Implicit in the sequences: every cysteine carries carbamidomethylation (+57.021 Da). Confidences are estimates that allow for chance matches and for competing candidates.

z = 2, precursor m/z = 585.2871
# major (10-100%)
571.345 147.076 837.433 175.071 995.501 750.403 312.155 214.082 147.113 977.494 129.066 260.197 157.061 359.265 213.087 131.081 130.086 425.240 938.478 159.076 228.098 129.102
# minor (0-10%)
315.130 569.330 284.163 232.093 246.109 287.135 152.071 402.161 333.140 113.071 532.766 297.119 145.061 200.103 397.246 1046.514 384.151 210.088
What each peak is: {"y1-H2O": 129.102, "y1-NH3": 130.086, "GT-CO internal": 131.081, "SG internal": 145.061, "a2": 147.076, "y1": 147.113, "b2-H2O": 157.061, "GT internal": 159.076, "b2": 175.071, "b3-H2O": 214.082, "SGT-H2O internal": 228.098, "b3": 232.093, "SGT internal": 246.109, "y2": 260.197, "b4-H2O": 315.130, "b4": 333.140, "y3": 359.265, "b5-H2O": 402.161, "y10-H2O++": 532.766, "y5-H2O": 569.330, "y6": 750.403, "y7": 837.433, "y8": 938.478, "y9-H2O": 977.494, "y9": 995.501}
Interpretation: SSGTSYP[Oxidation]DVLK
ID confidence: uncertain
Measured neutral mass: 1168.560 Da

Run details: Organism(s): Homo sapiens. Experimental condition: strain: HEK293T; material: cell lysate pulldown; extract: neutravidin affinity pulldown. Digestion was done with trypsin. Mass spectrometer: Orbitrap Exploris 480. Where isotope peaks gave a fragment's charge, it was converted to its singly charged m/z.